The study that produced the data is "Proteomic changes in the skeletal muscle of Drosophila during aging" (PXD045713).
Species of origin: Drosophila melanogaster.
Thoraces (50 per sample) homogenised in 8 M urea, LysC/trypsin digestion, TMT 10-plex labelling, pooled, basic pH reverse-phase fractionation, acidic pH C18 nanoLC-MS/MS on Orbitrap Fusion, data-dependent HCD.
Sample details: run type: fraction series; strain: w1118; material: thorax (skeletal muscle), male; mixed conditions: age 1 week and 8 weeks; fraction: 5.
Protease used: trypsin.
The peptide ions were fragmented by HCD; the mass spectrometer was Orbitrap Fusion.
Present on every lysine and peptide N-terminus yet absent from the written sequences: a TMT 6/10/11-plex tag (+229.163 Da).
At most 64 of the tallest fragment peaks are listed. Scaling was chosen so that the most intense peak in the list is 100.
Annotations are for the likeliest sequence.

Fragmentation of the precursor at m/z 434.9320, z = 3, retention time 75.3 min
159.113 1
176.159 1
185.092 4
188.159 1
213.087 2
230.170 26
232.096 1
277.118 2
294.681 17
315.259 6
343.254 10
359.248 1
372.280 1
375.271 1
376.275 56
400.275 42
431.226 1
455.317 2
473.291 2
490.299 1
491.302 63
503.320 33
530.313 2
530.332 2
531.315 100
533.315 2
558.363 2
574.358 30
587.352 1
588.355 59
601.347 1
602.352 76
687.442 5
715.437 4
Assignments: 376.28 y1+ +K; 491.30 y2+ +D; 588.36 y3+ +P; 294.68 y3++; 343.25 b1+ +L; 400.28 b2+ +G; 531.32 b3+ +M; 602.35 b4+ +A; 715.44 b5+ +I; 359.25 y1-NH3+; 473.29 y2-H2O+; 315.26 a1+; 372.28 a2+; 503.32 a3+; 574.36 a4+; 687.44 a5+; 185.09 int. PD-CO; 213.09 int. PD; 230.17 intact tag
Peptide: LGMAIPDK
Confidence: very high
Runners-up: -
Theoretical neutral mass: 1301.7783 Da | Error: -3.2 ppm | Explained intensity: 96% | Bonds covered: 7 of 7 | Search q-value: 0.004